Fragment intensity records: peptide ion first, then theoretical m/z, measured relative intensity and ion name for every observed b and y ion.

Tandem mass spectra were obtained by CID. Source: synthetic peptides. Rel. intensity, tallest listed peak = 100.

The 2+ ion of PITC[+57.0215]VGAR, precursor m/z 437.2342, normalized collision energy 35
175.119 = 3.7 y1
211.144 = 17.9 b2
246.156 = 1.8 y2
281.642 = 0.1 y5(2+)
303.178 = 11.6 y3
312.192 = 7.1 b3
332.166 = 1.8 y6(2+)
388.708 = 1.2 y7(2+)
402.246 = 5.5 y4
472.222 = 2.3 b4
562.277 = 13.3 y5
571.291 = 3.2 b5
628.312 = 1.0 b6
663.324 = 100.0 y6
699.349 = 2.0 b7
776.408 = 6.3 y7

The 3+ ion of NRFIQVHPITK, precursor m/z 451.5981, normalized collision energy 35
136.079 = 0.3 b2(2+)
147.113 = 11.2 y1
181.126 = 0.3 y3(2+)
209.614 = 5.3 b3(2+)
229.652 = 4.9 y4(2+)
248.160 = 30.5 y2
266.156 = 3.3 b4(2+)
271.151 = 5.6 b2
298.182 = 27.5 y5(2+)
330.185 = 31.6 b5(2+)
347.716 = 8.1 y6(2+)
361.245 = 7.0 y3
379.719 = 6.1 b6(2+)
411.745 = 3.4 y7(2+)
418.220 = 18.3 b3
448.248 = 0.4 b7(2+)
458.297 = 92.9 y4
468.287 = 2.2 y8(2+)
496.775 = 10.4 b8(2+)
531.304 = 37.9 b4
541.821 = 5.2 y9(2+)
553.317 = 37.4 b9(2+)
595.356 = 100.0 y5
603.841 = 42.8 b10(2+)
619.872 = 2.0 y10(2+)
659.362 = 46.9 b5
694.425 = 24.0 y6
758.431 = 82.3 b6
822.483 = 3.9 y7
895.490 = 25.2 b7
935.567 = 0.2 y8
992.542 = 0.1 b8

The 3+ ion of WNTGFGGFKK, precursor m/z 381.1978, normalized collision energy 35
138.108 = 0.1 y2(2+)
147.113 = 3.4 y1
211.642 = 1.5 y3(2+)
240.152 = 4.3 y4(2+)
268.663 = 20.4 y5(2+)
275.208 = 1.7 y2
301.130 = 6.8 b2
342.197 = 9.5 y6(2+)
402.177 = 3.1 b3
421.232 = 40.3 y8(2+)
422.276 = 27.9 y3
459.199 = 5.5 b4
478.253 = 100.0 y9(2+)
479.298 = 14.1 y4
498.240 = 4.2 b9(2+)
536.319 = 19.8 y5
606.267 = 1.2 b5
663.289 = 2.6 b6
683.388 = 2.3 y6
720.310 = 0.2 b7
740.409 = 3.9 y7
841.457 = 0.2 y8
867.378 = 0.1 b8

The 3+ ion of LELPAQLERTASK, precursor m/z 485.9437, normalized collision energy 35
147.113 = 0.1 y1
153.095 = 0.1 y3(2+)
234.145 = 0.1 y2
243.134 = 19.1 b2
281.669 = 0.2 y5(2+)
305.182 = 0.1 y3
346.190 = 0.1 y6(2+)
356.218 = 6.0 b3
402.732 = 0.1 y7(2+)
406.230 = 0.1 y4
453.271 = 0.1 b4
502.280 = 0.6 y9(2+)
524.308 = 0.1 b5
525.801 = 0.1 b9(2+)
550.807 = 33.6 y10(2+)
562.331 = 0.1 y5
576.325 = 0.1 b10(2+)
607.349 = 100.0 y11(2+)
652.366 = 0.2 b6
655.359 = 0.3 b12(2+)
671.870 = 7.7 y12(2+)
691.373 = 0.1 y6
765.451 = 0.1 b7
894.493 = 0.1 b8
1003.553 = 0.1 y9

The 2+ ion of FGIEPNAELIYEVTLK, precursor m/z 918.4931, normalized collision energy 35
260.197 = 0.3 y2
318.181 = 4.2 b3
361.245 = 4.4 y3
447.224 = 18.4 b4
460.313 = 3.7 y4
544.277 = 0.6 b5
554.318 = 0.1 y9(2+)
589.356 = 5.2 y5
589.837 = 5.2 y10(2+)
646.858 = 0.1 y11(2+)
658.320 = 1.2 b6
695.385 = 12.8 y12(2+)
729.357 = 3.2 b7
752.419 = 21.1 y6
759.906 = 2.8 y13(2+)
816.448 = 1.4 y14(2+)
844.959 = 0.5 y15(2+)
858.399 = 3.7 b8
865.503 = 13.3 y7
971.483 = 3.5 b9
978.587 = 14.5 y8
1084.567 = 6.4 b10
1107.630 = 13.5 y9
1178.667 = 6.7 y10
1247.631 = 2.2 b11
1292.710 = 3.8 y11
1376.673 = 1.7 b12
1389.762 = 100.0 y12
1475.742 = 2.2 b13
1518.805 = 6.9 y13
1576.789 = 0.5 b14
1631.889 = 0.2 y14
1688.911 = 0.1 y15
1689.873 = 0.5 b15